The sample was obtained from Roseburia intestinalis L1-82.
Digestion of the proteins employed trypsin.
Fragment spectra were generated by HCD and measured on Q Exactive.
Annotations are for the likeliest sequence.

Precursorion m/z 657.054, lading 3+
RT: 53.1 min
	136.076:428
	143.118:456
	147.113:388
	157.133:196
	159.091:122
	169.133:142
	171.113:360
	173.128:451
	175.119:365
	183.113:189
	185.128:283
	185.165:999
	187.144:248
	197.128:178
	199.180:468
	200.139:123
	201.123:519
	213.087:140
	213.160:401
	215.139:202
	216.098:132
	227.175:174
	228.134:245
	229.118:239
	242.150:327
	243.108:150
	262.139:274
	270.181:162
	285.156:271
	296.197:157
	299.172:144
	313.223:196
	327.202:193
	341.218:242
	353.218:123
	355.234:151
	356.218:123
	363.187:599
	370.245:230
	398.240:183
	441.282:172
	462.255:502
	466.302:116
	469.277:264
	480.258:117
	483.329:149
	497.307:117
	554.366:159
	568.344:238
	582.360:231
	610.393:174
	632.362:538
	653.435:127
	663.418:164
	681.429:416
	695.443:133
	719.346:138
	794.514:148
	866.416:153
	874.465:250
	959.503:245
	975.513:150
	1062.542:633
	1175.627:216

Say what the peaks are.
185.165 a2, 1062.542 y10, 363.187 y3, 632.362 y6, 462.255 y4, 681.429 b8, 213.160 b2, 147.113 y1, 242.150 GIA internal, 262.139 y2, 285.156 GGLG internal, 874.465 y8, 228.134 LGG internal, 341.218 LGGL internal, 1175.627 y11, 327.202 b4, 398.240 QGIV internal, 610.393 b7, 663.418 b8-H2O, 270.181 b3, 355.234 LGIA internal, 975.513 y9, 794.514 b9, 299.172 QGI internal, 653.435 a8, 497.307 b6

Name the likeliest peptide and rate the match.
VLGGLGIAILSTNQGIVTDK, probability 99%

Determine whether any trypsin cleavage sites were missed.
No missed sites.